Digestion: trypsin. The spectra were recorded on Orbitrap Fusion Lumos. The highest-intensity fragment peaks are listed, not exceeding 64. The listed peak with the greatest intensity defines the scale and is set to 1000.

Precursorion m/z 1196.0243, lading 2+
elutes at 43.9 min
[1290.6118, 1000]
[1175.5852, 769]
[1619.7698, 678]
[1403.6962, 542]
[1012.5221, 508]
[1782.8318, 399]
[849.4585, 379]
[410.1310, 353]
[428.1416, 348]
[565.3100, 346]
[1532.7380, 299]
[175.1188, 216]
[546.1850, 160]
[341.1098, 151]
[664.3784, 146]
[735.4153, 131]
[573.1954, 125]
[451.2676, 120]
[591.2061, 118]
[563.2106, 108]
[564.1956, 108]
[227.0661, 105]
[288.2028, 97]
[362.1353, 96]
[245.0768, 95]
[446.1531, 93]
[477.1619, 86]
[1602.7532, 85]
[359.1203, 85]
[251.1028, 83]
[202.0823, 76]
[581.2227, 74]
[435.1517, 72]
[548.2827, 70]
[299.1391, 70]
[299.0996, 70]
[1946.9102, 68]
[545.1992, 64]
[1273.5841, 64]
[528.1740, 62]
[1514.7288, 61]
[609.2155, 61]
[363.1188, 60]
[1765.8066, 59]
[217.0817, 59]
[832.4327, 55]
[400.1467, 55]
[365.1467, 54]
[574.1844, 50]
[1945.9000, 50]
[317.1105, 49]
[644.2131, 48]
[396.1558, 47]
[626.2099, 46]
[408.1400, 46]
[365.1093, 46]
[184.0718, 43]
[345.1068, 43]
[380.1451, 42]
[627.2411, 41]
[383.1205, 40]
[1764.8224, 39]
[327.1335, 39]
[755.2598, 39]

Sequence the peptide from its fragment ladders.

Charge 2+ and m/z 1196.0243 put the neutral mass of the precursor at 2390.034 Da.

y series, read from the C-terminus, starting from water plus a proton (19.018):
y1 175.1188: +156.1010 = R
y2 288.2028: +113.0840 = L/I
y3 451.2676: +163.0648 = Y
y4 565.3100: +114.0424 = N
y5 664.3784: +99.0684 = V
y6 735.4153: +71.0369 = A
y7 849.4585: +114.0432 = N
y8 1012.5221: +163.0636 = Y
y9 1175.5852: +163.0631 = Y
y10 1290.6118: +115.0266 = D
y11 1403.6962: +113.0844 = L/I
y12 1532.7380: +129.0418 = E
y13 1619.7698: +87.0318 = S
y14 1782.8318: +163.0620 = Y
y15 1945.9000: +163.0682 = Y
Difference between MH+ and the last y ion: 445.14 = a gap, not read here

b ions read from the N-terminal end; the starting point is a proton (1.007):
b2 245.0768: +244.0695 = tentatively D + E, or M(+15.99) + P, order unknown
b3 359.1203: +114.0435 = N
b4 446.1531: +87.0328 = S
b5 609.2155: +163.0624 = Y

Combined: [244.0695 Da]NSYYSELDYYNAVNYLR. These steps give only the mass of each gap. Each L may be isoleucine.

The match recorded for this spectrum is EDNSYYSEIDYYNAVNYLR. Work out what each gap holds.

ED weighs 244.070, for the gap of 244.0695.
Whole peptide: calculated 2390.034 Da, measured 2390.034.

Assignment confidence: confident, 99%
Fragment annotation: 175.12 = y1+ | 184.07 = int. NS-H2O | 202.08 = int. NS | 217.08 = a2+ | 227.07 = b2-H2O+ | 245.08 = b2+ | 251.10 = int. SY | 288.20 = y2+ | 299.10 = int. DNS-H2O | 299.14 = int. YY-CO | 317.11 = int. DNS | 327.13 = int. YY | 341.11 = b3-H2O+ | 359.12 = b3+ | 362.14 = int. YSE-H2O | 365.15 = int. NSY | 380.15 = int. YSE | 428.14 = b4-H2O+ | 446.15 = b4+ | 451.27 = y3+ | 548.28 = y4-NH3+ | 565.31 = y4+ | 581.22 = a5+ | 591.21 = b5-H2O+ | 609.22 = b5+ | 664.38 = y5+ | 735.42 = y6+ | 755.26 = b6-NH3+ | 832.43 = y7-NH3+ | 849.46 = y7+ | 1012.52 = y8+ | 1175.59 = y9+ | 1273.58 = y10-NH3+ | 1290.61 = y10+ | 1403.70 = y11+ | 1514.73 = y12-H2O+ | 1532.74 = y12+ | 1602.75 = y13-NH3+ | 1619.77 = y13+ | 1764.82 = y14-H2O+ | 1765.81 = y14-NH3+ | 1782.83 = y14+ | 1945.90 = y15+ | 1946.91 = y15+ iso1